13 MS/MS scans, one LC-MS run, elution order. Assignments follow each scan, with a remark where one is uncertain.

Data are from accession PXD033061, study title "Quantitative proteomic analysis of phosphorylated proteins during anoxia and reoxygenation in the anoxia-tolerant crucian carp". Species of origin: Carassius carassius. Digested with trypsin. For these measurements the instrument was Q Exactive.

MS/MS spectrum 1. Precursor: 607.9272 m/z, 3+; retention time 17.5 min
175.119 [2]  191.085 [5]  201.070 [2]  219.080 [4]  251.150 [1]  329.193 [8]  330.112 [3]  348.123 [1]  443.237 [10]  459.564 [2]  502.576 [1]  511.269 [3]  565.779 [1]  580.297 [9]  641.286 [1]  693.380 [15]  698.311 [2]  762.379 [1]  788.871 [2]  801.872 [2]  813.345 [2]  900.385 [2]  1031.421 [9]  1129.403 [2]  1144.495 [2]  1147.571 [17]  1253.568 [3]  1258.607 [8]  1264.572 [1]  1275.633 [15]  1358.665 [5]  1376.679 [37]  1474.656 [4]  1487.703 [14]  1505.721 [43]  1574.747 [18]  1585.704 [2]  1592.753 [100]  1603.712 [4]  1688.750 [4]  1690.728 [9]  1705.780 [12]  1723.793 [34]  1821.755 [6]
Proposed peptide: MSETQGS(ph)RGDIHNPGR 75% or MSET(ph)QGSRGDIHNPGR 20%
Neutral mass: 1820.760 Da
Labelled peaks (top candidate): y1+ (175.119), a2+ (191.085), b2-H2O+ (201.070), b2+ (219.080), int. IH (251.150), y3+ (329.193), b3-H2O+ (330.112), b3+ (348.123), y4+ (443.237), y9++ (511.269), y5+ (580.297), b12-H3PO4++ (641.286), y6+ (693.380), b13-H3PO4++ (698.311), b10-H3PO4+ (1031.421), b10+ (1129.403), y11-H3PO4+ (1147.571), y12-H3PO4+ (1275.633), y13-H3PO4+ (1376.679), y13+ (1474.656), y14-H3PO4+ (1505.721), y15-H3PO4+ (1592.753), y14+ (1603.712), y15+ (1690.728)

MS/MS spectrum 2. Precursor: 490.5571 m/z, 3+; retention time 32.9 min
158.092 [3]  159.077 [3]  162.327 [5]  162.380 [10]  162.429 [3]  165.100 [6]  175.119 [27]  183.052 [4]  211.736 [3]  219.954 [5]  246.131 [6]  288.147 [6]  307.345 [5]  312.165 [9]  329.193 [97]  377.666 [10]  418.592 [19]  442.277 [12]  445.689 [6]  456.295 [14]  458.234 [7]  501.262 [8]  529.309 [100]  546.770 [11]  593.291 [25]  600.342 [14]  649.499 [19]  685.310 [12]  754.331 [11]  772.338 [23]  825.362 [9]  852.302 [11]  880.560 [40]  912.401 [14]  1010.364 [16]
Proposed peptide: MRVNS(ph)DSASLPGR 95% or MRVNSDS(ph)ASLPGR 5%
Modifications: phosphorylation on S5; Calculated monoisotopic mass: 1468.6494 Da; Neutral mass: 1468.649 Da
Labelled peaks (top candidate): y1-NH3+ (158.092), int. SA (159.077), y3++ (165.100), y1+ (175.119), b2+ (288.147), y3-NH3+ (312.165), y3+ (329.193), y4+ (442.277), b4+ (501.262), y5+ (529.309), y6+ (600.342), b6-H3PO4+ (685.310), b7-H3PO4+ (772.338), b7-H2O+ (852.302)

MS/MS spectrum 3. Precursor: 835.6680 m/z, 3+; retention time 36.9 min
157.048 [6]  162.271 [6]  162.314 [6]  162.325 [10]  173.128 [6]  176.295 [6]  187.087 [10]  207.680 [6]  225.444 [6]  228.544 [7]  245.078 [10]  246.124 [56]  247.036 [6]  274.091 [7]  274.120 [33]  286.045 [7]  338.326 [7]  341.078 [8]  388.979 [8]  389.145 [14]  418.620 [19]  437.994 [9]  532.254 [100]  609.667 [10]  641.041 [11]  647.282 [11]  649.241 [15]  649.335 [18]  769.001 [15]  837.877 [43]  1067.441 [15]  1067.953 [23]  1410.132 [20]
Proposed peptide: SWDESQGS(ph)NENVDTTKDPC(cam)QK 35% or SWDESQGSNENVDT(ph)TKDPC(cam)QK 30% or SWDESQGSNENVDTT(ph)KDPC(cam)QK 20%
Neutral mass: 2503.982 Da
Labelled peaks (top candidate): int. DE (245.078), a2+ (246.124), b2+ (274.120), b3+ (389.145), y4+ (532.254), y5+ (647.282), y15-H3PO4++ (837.877), y19-H3PO4++ (1067.441)

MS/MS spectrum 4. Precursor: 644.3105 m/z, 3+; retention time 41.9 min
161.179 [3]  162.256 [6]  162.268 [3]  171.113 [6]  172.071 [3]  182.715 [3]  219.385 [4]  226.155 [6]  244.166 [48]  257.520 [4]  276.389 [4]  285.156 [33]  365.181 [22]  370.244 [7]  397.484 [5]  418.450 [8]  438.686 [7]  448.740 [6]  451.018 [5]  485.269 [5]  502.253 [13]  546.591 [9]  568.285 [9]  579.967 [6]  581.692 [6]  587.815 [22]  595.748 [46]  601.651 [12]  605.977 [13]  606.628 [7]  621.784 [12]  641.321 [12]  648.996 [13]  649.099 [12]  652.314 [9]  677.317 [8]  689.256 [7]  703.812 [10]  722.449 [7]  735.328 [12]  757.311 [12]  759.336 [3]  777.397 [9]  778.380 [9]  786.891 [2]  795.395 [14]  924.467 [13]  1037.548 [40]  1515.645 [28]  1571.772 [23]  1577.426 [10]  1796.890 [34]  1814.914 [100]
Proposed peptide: LGNLQHNFIHTTGSS(ph)PK 80% or LGNLQHNFIHTTGS(ph)SPK 5%
Neutral mass: 1929.910 Da
Labelled peaks (top candidate): b2+ (171.113), y2-H2O+ (226.155), y2+ (244.166), b3+ (285.156), y8-H2O++ (438.686), b10++ (587.815), y7+ (757.311), b7+ (777.397), b15-H3PO4++ (795.395), b8+ (924.467), b9+ (1037.548)

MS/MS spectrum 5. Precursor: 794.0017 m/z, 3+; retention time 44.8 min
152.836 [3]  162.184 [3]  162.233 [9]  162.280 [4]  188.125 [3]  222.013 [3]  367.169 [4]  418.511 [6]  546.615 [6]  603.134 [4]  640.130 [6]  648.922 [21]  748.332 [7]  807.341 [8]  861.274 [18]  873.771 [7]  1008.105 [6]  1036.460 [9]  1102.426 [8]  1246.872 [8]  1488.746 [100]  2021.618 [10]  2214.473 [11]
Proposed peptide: THDS(ph)PDQIQLETQDTQNSDK 50% or T(ph)HDSPDQIQLETQDTQNSDK 10%
Neutral mass: 2378.983 Da
Labelled peaks (top candidate): y7+ (807.341), b7+ (861.274), y9+ (1036.460), b9+ (1102.426)

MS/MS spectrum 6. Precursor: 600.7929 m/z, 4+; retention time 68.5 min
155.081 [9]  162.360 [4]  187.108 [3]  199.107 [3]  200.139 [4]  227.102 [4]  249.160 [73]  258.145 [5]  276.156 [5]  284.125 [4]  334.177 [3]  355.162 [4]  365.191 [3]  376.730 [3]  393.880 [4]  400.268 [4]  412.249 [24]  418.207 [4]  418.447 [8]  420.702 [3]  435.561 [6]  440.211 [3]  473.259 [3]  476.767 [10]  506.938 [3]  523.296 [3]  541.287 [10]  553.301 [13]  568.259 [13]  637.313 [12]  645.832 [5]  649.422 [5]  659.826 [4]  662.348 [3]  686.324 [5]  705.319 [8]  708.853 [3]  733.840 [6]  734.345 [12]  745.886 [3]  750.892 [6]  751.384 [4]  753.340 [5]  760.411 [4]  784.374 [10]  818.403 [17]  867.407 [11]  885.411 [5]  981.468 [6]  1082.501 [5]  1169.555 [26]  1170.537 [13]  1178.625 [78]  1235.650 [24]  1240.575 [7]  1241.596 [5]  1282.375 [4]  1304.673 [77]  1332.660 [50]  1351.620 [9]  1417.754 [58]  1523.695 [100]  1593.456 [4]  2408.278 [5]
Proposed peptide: NLHQSGFTLS(ph)GPEEAPVRPAGR 98%
Modifications: phosphorylation on S10; Calculated monoisotopic mass: 2399.1383 Da; Neutral mass: 2399.142 Da
Labelled peaks: int. GP (155.081), int. PE-CO (199.107), a2+ (200.139), int. PE (227.102), int. GPE (284.125), b3+ (365.191), y7++ (376.730), y8++ (412.249), y9++ (476.767), y10++ (541.287), b6+ (637.313), b7+ (784.374), b8-H2O+ (867.407), b8+ (885.411), b9-NH3+ (981.468), y11+ (1178.625), y12+ (1235.650), y13-H3PO4+ (1304.673), y14-H3PO4+ (1417.754)
Apparently also in the isolation window: YLGPEASTYIHYEEK (3+, m/z 600.62): y2+ (276.156), b3+ (334.177), y4+ (568.259), y5+ (705.319), y6+ (818.403), y10+ (1240.575), y13+ (1523.695)

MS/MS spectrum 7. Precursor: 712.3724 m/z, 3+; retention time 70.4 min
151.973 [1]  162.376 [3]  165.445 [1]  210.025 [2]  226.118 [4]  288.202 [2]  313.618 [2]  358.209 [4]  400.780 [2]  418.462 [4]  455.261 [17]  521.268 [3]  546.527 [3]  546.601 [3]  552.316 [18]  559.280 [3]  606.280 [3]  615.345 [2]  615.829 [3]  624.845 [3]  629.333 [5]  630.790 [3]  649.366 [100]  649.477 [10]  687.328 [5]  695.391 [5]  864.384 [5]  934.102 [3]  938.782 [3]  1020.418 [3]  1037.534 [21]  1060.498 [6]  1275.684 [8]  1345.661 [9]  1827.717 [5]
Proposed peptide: DKPRPQSS(ph)GGLGLLPPPPGGK 45% or DKPRPQS(ph)SGGLGLLPPPPGGK 45%
Neutral mass: 2134.095 Da
Labelled peaks (top candidate): b2-H2O+ (226.118), y4+ (358.209), y5+ (455.261), y6+ (552.316), b12++ (630.790), y7+ (649.366), b13++ (687.328), b13-H3PO4+ (1275.684)

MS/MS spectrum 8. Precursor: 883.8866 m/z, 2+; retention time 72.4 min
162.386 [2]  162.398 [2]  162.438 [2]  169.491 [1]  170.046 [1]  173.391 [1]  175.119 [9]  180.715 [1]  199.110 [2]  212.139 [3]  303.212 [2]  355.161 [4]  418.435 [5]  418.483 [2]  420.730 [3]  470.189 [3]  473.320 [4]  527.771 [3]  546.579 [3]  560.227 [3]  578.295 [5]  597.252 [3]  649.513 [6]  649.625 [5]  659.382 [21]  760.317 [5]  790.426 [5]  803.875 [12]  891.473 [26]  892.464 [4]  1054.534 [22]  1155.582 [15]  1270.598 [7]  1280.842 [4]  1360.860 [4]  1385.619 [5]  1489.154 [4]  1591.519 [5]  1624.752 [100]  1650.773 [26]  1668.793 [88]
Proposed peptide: T(ph)SLDDTYTMGEGLKR 60% or T(ph)SLDDTYTMGEGIKR 20% or TS(ph)LDDTYTMGEGIKR 15%
Neutral mass: 1765.759 Da
Labelled peaks (top candidate): y1+ (175.119), y2+ (303.212), y4+ (473.320), y9++ (527.771), y10++ (578.295), y6+ (659.382), y7+ (790.426), y8+ (891.473), y9+ (1054.534), y10+ (1155.582), y11+ (1270.598)

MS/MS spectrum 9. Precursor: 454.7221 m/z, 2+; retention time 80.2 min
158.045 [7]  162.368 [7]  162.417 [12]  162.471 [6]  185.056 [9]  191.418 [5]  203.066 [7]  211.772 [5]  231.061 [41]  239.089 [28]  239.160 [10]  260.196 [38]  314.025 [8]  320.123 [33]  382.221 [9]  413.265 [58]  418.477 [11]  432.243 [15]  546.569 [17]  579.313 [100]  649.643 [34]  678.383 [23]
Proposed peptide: DDFVADVK 90%
Modifications: none; Calculated monoisotopic mass: 907.4287 Da; Neutral mass: 907.430 Da
Labelled peaks: a2+ (203.066), b2+ (231.061), y4+ (432.243), y6+ (678.383)

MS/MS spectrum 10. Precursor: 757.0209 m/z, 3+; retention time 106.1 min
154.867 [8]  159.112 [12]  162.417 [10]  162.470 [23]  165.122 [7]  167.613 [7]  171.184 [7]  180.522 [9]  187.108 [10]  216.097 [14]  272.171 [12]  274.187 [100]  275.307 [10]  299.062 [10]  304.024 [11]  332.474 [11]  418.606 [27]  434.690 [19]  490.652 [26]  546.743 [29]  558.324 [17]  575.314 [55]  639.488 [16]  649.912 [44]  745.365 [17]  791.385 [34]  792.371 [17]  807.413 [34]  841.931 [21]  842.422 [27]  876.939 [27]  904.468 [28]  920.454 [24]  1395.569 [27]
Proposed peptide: VSQSSS(ph)PLQHSFLTDVSDVR 80%
Neutral mass: 2268.041 Da
Labelled peaks: a2+ (159.112), b2+ (187.108), y2+ (274.187), y5+ (575.314), y7+ (791.385), y14++ (807.413), y15-H3PO4++ (841.931), y8+ (904.468)

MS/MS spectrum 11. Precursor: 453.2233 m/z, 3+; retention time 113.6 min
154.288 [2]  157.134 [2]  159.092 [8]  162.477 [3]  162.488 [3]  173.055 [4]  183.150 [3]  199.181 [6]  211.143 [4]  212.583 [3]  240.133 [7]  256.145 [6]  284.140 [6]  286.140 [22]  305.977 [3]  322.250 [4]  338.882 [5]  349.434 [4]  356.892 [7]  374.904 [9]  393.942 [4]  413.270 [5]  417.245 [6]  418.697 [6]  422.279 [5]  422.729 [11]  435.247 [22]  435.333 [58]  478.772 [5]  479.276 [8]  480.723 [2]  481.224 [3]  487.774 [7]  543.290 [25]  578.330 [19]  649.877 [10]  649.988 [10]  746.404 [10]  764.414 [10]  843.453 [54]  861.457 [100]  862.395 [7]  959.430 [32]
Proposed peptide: DGILPWSS(ph)FKK 60% or DGILPWS(ph)SFKK 35%
Neutral mass: 1356.648 Da
Labelled peaks (top candidate): imm(W) (159.092), b2+ (173.055), int. LP-CO (183.150), int. LP (211.143), int. PW-CO (256.145), int. PW (284.140), b3+ (286.140), y3+ (422.279), y8-H3PO4++ (487.774), y5-H3PO4+ (578.330), y6-H3PO4+ (764.414), y7-H3PO4+ (861.457), y6+ (862.395), y7+ (959.430)

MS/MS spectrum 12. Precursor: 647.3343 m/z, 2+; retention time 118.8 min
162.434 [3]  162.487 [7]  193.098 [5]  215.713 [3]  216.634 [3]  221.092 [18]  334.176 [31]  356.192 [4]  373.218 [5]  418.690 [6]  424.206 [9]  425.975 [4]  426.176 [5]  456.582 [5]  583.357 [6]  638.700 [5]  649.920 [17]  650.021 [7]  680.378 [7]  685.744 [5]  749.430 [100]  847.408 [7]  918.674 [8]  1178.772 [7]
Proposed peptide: GYLIPS(ph)PLPTR 99%
Modifications: phosphorylation on S6; Calculated monoisotopic mass: 1292.6530 Da; Neutral mass: 1292.654 Da
Labelled peaks: a2+ (193.098), b2+ (221.092), b3+ (334.176), y3-NH3+ (356.192), y3+ (373.218), y7++ (424.206), y5+ (583.357), y7-H3PO4+ (749.430), y7+ (847.408)

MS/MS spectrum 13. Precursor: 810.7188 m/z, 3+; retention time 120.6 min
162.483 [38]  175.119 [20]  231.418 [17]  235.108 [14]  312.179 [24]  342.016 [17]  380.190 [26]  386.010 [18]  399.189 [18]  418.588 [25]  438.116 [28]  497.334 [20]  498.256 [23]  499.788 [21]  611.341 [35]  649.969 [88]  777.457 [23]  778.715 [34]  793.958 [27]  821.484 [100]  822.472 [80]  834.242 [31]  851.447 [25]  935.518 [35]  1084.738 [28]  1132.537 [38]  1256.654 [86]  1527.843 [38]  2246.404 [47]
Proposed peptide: ELHLGM(ox)GGS(ph)PVSFSNPILWHR 85%
Modifications: oxidation on M6 and phosphorylation on S9; Calculated monoisotopic mass: 2429.1352 Da; Neutral mass: 2429.135 Da
Labelled peaks: y1+ (175.119), y2+ (312.179), b3+ (380.190), y3+ (498.256), y4+ (611.341), y6+ (821.484), y7+ (935.518), y10+ (1256.654)